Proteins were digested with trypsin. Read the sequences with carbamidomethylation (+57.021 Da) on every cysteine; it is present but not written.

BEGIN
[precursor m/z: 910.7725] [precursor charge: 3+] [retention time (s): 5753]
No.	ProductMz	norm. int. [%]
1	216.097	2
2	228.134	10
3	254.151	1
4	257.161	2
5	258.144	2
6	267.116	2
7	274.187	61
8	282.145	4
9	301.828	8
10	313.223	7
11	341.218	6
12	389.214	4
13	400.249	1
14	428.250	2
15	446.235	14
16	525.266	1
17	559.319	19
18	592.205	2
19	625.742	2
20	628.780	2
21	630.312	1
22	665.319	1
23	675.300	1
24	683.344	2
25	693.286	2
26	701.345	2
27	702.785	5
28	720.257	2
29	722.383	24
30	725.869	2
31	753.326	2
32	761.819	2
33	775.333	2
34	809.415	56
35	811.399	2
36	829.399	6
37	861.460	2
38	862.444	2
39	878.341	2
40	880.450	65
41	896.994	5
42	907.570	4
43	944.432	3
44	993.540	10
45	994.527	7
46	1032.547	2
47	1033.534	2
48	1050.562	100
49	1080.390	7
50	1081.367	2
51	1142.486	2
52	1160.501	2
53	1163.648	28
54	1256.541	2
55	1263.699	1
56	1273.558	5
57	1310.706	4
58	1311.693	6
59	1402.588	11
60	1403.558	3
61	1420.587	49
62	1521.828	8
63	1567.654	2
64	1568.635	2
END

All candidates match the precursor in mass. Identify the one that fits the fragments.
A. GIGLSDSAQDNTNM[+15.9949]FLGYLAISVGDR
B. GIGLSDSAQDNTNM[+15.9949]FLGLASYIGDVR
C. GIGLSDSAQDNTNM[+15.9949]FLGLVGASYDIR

Choice B (GIGLSDSAQDNTNM[+15.9949]FLGLASYIGDVR). Number of matched b and y ions: 15 for A, 21 for B and 15 for C.

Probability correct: 99%
Annotated peaks:
int NT 216.097
b3 228.134
y2-NH3 257.161
int GLS 258.144
y2 274.187
a4 313.223
b4 341.218
y3 389.214
b5 428.250
y4 446.235
b6-H2O 525.266
y5 559.319
b7 630.312
b8 701.345
y6 722.383
y7 809.415
b9-H2O 811.399
b9 829.399
y8-H2O 862.444
y8 880.450
b10 944.432
y9 993.540
y10-H2O 1032.547
y10-NH3 1033.534
y10 1050.562
b12-NH3 1142.486
y11 1163.648
b13-NH3 1256.541
b13 1273.558
y12 1310.706
b14-H2O 1402.588
b14 1420.587
b15 1567.654